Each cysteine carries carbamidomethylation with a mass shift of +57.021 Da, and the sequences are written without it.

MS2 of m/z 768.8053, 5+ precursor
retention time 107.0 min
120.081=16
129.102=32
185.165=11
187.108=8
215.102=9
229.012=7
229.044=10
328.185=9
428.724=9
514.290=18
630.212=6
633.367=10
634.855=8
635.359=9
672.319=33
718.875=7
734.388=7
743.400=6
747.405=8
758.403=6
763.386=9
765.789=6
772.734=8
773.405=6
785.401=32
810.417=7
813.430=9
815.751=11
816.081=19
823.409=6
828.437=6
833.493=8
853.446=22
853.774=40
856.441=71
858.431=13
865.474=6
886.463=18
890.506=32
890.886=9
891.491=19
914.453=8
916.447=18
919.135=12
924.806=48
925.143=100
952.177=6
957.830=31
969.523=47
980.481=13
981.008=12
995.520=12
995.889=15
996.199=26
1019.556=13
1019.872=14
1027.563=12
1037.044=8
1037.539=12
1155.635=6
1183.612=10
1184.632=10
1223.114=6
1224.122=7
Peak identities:
| m/z | ion |
|---|---|
| 633.367 | y5 |
| 833.493 | y7 +SL |
| 890.506 | y8 +G |
| 1027.563 | y9 +H |
| 514.290 | y9^2 |
| 1155.635 | y10 +Q |
| 634.855 | y11^2 +L |
| 823.409 | y14^2 +MMD |
| 916.447 | y16^2 +GE |
| 980.481 | y17^2 +K |
| 1037.044 | y18^2 +L |
| 734.388 | y19^3 +K |
| 772.734 | y20^3 +D |
| 1223.114 | y21^2 +E |
| 815.751 | y21^3 |
| 853.446 | y22^3 +I |
| 886.463 | y23^3 +V |
| 924.806 | y24^3 +D |
| 957.830 | y25^3 +V |
| 995.520 | y26^3 +L |
| 672.319 | b6 |
| 785.401 | b7 +L |
| 856.441 | b8 +A |
| 428.724 | b8^2 |
| 969.523 | b9 +L |
| 1183.612 | b11 +VD |
| 187.108 | internal VD-CO |
| 215.102 | internal VD |
| 328.185 | internal LVD |
| 120.081 | imm(F) |
| 635.359 | y11^2 isotope |
| 816.081 | y21^3 isotope |
| 853.774 | y22^3 isotope |
| 925.143 | y24^3 isotope |
| 1037.539 | y18^2 isotope |
Top hit: KDLADELALVDVIEDKLKGEMMDLQHGSLFLRTP - 99%
Modified residues: none
Elemental formula: C169H279N43O54S2
Theoretical neutral mass: 3838.9849 Da
Precursor error: +1.4 ppm
Share of listed intensity explained: 70%
Taxon: Homo sapiens

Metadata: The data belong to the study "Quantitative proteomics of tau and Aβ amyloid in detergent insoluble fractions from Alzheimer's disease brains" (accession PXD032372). The biological source of the sample is Homo sapiens. The protein sample was treated with Lys-N for digestion. Instrument: Orbitrap Eclipse (fragmentation by HCD).